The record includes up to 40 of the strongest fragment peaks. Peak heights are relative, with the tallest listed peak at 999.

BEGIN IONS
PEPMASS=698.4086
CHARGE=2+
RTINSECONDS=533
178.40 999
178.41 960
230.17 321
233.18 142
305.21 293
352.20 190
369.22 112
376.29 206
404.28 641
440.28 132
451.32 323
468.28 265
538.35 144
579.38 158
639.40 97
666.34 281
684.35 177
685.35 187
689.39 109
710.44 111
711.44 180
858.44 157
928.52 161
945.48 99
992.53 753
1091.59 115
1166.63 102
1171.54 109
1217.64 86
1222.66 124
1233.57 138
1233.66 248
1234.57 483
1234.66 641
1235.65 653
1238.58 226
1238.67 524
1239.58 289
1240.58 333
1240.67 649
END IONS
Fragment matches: 992.53 is y6; 404.28 is b1; 451.32 is y1; 305.21 is cleaved tag; 376.29 is a1; 579.38 is y2; 689.39 is precursor-H2O²⁺
Suggested sequence: [TMTpro]-VPNSDQK[TMTpro]
Reliability: 85%
Modifications: a TMTpro tag on the N-terminus and a TMTpro tag on K7
Molecular formula: C48[13C]14H104N12[15N]4O19
Calculated mass: 1394.8015 Da
Precursor mass error: +0.8 ppm
Share of listed intensity explained: 21%
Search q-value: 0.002
Source protein: Cartilage oligomeric matrix protein (COMP, P49747)
Protein's organism: Homo sapiens
Stretches of unproven order: P2-D5

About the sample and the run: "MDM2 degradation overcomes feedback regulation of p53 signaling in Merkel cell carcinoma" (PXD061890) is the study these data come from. Source species: Homo sapiens. Digest: trypsin. Instrument used: Orbitrap Fusion Lumos. Fragmentation used: HCD.